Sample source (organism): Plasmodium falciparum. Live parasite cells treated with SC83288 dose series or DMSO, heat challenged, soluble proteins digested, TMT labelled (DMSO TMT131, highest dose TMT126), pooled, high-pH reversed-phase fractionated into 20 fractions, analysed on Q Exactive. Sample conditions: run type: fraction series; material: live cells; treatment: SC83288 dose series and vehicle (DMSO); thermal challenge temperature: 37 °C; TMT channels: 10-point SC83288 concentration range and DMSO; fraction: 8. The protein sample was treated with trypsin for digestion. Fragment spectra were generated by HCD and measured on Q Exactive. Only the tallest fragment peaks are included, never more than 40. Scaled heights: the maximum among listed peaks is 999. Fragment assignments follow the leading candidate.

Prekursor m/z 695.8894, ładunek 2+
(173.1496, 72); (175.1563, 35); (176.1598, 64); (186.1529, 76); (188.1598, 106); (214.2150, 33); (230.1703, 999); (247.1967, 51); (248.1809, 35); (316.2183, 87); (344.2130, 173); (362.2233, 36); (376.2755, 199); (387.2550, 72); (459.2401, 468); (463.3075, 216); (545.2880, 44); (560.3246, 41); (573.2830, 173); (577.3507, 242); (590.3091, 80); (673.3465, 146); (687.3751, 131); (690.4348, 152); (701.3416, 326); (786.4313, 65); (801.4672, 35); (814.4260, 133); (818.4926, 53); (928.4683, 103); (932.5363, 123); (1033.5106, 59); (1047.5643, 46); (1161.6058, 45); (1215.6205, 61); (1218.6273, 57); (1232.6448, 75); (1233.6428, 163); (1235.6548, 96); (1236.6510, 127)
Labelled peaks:
m/z 376.28: y1
m/z 463.31: y2
m/z 577.35: y3
m/z 690.43: y4
m/z 818.49: y5
m/z 932.54: y6
m/z 1047.56: y7
m/z 344.21: b1
m/z 459.24: b2
m/z 573.28: b3
m/z 701.34: b4
m/z 814.43: b5
m/z 928.47: b6
m/z 560.32: y3-NH3
m/z 801.47: y5-NH3
m/z 316.22: a1
m/z 545.29: a3
m/z 673.35: a4
m/z 786.43: a5
m/z 687.38: precursor-NH3++
m/z 230.17: cleaved tag
Best hit: (tmt)-NDNQLNSK(tmt)
Confidence in the match: very high, 99%
Close rivals: none in contention
Calculated monoisotopic mass: 1389.7618 Da | Backbone bonds with an ion: 7 of 7 | From protein: GYF domain-containing protein (PF3D7_0604500, C6KSP3) | Position in protein: 1085-1092 | Precursor neutral mass: 1389.764 Da